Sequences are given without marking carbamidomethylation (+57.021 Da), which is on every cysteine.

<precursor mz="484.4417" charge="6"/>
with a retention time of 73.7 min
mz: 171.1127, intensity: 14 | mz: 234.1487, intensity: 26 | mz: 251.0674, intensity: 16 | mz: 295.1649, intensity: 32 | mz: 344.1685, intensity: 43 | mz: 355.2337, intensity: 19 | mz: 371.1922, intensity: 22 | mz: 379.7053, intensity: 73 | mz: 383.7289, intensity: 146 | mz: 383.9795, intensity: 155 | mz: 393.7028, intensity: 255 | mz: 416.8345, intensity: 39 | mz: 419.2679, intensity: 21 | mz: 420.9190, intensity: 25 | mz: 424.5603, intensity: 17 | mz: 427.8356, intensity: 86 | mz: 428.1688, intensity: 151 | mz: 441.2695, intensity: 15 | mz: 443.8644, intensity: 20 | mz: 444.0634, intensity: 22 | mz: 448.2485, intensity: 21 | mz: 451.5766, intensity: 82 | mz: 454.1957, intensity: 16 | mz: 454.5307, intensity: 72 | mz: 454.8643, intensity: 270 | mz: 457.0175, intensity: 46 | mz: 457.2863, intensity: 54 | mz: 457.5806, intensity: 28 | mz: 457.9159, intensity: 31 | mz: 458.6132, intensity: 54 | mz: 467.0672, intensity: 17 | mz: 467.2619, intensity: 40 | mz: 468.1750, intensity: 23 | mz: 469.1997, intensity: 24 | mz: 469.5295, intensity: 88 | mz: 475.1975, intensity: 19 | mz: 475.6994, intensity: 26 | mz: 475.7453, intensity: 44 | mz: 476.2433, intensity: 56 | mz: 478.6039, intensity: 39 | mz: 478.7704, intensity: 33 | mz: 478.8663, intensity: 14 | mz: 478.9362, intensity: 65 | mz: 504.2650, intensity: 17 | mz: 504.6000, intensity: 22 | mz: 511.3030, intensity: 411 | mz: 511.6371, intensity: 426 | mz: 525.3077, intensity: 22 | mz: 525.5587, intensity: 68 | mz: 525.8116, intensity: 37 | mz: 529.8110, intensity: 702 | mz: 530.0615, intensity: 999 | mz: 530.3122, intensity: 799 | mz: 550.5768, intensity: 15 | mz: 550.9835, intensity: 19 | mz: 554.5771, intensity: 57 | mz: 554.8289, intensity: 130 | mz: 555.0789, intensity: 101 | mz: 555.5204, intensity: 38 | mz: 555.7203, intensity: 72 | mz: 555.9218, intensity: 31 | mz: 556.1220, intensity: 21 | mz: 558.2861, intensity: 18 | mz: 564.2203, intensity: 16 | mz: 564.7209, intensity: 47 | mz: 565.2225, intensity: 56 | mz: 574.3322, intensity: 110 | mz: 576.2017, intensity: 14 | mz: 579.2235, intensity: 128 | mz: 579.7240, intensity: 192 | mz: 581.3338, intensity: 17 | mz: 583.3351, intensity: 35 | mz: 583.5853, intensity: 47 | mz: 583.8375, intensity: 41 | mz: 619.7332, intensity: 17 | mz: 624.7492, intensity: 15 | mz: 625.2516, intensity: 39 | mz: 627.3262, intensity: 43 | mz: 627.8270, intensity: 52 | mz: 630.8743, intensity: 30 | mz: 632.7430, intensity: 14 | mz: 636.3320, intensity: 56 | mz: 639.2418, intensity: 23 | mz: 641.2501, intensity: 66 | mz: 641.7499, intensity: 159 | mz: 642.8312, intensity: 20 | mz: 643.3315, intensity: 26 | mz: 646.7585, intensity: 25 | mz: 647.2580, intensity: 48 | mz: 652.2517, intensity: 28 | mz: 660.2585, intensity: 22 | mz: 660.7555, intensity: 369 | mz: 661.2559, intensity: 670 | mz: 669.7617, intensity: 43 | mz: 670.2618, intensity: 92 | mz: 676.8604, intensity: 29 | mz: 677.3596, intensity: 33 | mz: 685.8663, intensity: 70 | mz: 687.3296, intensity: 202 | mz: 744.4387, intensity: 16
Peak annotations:
630.87 → y11^2
420.92 → y11^3
458.61 → y12^3
511.30 → y14^3
687.33 → b6
344.17 → b6^2
393.70 → b7^2
636.33 → b11^2
424.56 → b11^3
685.87 → b12^2
457.58 → b12^3
530.31 → y4-NH3
627.33 → b11-H2O^2
676.86 → b12-H2O^2
677.36 → b12-NH3^2
457.92 → b12^3+i
511.64 → y14^3+i
627.83 → b11-H2O^2+i
What it could be:
  (ac)-SKISNDVLRESVSALVEGAKTKPRKF | 80%
  SK(ac)ISNDVLRESVSALVEGAKTKPRKF | 10%
The fragments leave the site open.
Observed mass: 2900.607 Da

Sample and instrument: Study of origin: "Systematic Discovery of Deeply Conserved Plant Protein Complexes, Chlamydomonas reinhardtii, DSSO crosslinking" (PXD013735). The sample derives from Chlamydomonas reinhardtii. Sample details: run type: fraction series; strain: UTEX 90; material: whole-cell native extract; treatment: DSSO crosslinking (0.5 mM, 1 hour); extract: size exclusion chromatography fraction of native extract; fraction: SEC fraction 6. Protein cleavage by chymotrypsin. Spectra were recorded on Orbitrap Fusion Lumos using CID fragmentation.